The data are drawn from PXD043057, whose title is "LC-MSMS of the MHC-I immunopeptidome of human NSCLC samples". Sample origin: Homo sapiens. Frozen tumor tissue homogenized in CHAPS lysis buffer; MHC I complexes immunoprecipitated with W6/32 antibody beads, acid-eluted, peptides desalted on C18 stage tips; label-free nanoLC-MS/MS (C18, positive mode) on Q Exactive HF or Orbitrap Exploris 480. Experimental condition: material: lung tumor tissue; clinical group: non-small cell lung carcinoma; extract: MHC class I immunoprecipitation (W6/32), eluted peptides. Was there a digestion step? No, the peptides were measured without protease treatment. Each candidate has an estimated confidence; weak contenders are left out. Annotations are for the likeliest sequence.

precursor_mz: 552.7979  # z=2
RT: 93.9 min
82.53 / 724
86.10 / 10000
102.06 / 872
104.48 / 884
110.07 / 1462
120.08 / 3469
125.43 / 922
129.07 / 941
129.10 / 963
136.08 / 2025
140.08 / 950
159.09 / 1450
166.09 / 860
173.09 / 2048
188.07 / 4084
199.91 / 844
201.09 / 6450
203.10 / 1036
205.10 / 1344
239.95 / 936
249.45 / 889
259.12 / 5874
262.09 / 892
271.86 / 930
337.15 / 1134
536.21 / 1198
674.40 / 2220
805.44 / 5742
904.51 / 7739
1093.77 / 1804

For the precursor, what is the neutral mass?
From (m/z − 1.00728) × 2 we get 1103.581 Da.

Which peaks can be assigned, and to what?
205.10 [y1 +W], 674.40 [y5], 805.44 [y6 +M], 904.51 [y7 +V], 201.09 [b2 +AE], 173.09 [a2], 86.10 [Imm-L/I], 102.06 [Imm-E], 159.09 [Imm-W]

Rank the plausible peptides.
1. AEVMVRLTW (99%)

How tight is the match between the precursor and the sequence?
The deviation from the calculated m/z of 552.7972 is +1.4 ppm.

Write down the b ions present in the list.
b2.

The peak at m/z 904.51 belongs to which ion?
Ion y7 is the peak at m/z 904.51: the last 7 residues (VMVRLTW), charge 1+.